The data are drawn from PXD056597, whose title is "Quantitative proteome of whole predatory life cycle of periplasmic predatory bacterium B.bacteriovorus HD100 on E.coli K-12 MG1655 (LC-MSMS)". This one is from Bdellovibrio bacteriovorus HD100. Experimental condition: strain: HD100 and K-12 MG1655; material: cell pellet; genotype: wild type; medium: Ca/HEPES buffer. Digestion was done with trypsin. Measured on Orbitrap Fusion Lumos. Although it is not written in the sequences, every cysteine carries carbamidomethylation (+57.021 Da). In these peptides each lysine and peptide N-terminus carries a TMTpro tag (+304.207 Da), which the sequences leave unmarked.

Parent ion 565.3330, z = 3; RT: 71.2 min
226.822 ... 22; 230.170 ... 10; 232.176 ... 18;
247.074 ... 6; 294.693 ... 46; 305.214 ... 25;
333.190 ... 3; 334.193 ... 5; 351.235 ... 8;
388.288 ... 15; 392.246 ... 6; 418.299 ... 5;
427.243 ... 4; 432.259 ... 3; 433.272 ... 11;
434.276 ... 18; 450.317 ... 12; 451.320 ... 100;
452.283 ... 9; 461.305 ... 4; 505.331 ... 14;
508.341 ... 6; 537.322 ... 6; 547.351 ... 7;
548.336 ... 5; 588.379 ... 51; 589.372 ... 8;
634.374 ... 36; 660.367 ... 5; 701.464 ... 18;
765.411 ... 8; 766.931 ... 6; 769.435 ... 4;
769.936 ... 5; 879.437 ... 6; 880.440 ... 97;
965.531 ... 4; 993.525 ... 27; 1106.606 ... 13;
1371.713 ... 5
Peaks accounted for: 451.320 (y1) | 588.379 (y2) | 294.693 (y2++) | 701.464 (y3) | 351.235 (y3++) | 392.246 (b1) | 505.331 (b2) | 634.374 (b3) | 765.411 (b4) | 880.440 (b5) | 993.525 (b6) | 1106.606 (b7) | 965.531 (a6) | 247.074 (internal-MD) | 305.214 (tag ion)
Candidates:
  SLEMDILHK, probability 99%
Chemical formula: C63[13C]14H130N14[15N]4O21S
Error: +2.5 ppm
Matched intensity: 69%
Cleavages seen: 8 of 8
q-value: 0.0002
Protein: DUF2799 domain-containing protein (Bd3567, Q6MHH7)
Measured neutral mass: 1692.977 Da
Residues the ladder does not order: none